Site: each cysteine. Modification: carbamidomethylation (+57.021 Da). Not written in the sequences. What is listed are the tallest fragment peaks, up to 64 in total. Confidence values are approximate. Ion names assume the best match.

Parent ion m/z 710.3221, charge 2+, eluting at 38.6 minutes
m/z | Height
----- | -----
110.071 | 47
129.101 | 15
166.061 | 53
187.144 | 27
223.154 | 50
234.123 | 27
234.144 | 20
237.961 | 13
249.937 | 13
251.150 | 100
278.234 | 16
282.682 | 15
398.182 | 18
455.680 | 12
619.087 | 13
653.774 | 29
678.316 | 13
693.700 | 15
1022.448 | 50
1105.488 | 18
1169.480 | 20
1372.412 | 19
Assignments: 234.14 y2 +SK, 1022.45 y10, 1169.48 y11 +M(ox), 653.77 y12++ +H, 251.15 b2 +IH, 398.18 b3 +M(ox), 129.10 y1-H2O, 1105.49 y11-CH4SO, 223.15 a2, 678.32 parent-CH4SO++, 110.07 immonium H
Leading candidate: IHM(ox)GVCAENSASK - 0.90
PTMs: oxidation on M3
Formula: C56H94N18O21S2
Cleavages seen: 4 of 12
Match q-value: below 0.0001
Order taken from the database: G4-A11, S12-K13

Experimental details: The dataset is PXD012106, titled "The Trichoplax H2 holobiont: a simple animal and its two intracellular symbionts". Taxonomy: Trichoplax sp. H2. Sample conditions: material: whole animals. Cleavage enzyme: trypsin. Fragmentation: HCD; instrument: Q Exactive.